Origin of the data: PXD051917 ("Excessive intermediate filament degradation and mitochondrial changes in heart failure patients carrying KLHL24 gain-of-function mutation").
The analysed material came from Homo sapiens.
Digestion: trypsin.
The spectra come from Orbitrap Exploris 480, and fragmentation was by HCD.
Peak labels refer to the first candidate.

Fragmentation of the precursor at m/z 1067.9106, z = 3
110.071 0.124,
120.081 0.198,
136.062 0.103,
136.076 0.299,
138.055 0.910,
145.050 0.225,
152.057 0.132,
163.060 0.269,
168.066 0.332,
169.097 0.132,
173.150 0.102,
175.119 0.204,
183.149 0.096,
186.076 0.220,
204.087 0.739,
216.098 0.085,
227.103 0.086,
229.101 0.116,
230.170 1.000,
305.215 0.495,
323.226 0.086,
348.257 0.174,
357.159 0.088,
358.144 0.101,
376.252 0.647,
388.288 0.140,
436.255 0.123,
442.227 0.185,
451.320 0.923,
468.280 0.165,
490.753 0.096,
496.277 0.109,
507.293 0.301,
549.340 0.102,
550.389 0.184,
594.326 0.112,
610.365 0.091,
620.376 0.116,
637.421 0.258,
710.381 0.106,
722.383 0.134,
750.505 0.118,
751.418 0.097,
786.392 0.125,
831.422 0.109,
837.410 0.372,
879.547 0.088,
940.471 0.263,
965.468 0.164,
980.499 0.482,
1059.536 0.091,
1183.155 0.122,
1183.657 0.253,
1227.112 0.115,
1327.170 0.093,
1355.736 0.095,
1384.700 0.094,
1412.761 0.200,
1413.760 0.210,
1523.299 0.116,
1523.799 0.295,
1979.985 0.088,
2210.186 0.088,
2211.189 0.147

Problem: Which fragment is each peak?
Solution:
| m/z | ion |
|---|---|
| 451.32 | y1 +K[TMTpro] |
| 550.39 | y2 +V |
| 637.42 | y3 +S |
| 750.51 | y4 +L |
| 879.55 | y5 +E |
| 1183.16 | y18(2+) |
| 376.25 | b1 +[TMTpro]-A |
| 507.29 | b2 +M |
| 594.33 | b3 +S |
| 722.38 | b4 +Q |
| 837.41 | b5 +D |
| 965.47 | b7 +GA |
| 348.26 | a1 |
| 216.10 | internal GAS |
| 120.08 | imm F |
| 305.22 | intact tag |
| 1183.66 | y18(2+) iso1 |

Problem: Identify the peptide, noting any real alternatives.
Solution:
1. [TMTpro]-AMSQDGASQFQEVIRQELELSVK[TMTpro]	99%
Another precursor seems to contribute: [TMTpro]-MLAMPIDLDTLSPEER (2+, m/z 1068.06): y1 175.12, b2 549.34, b3 620.38, b4 751.42, y7 831.42, y9 1059.54, y12 1384.70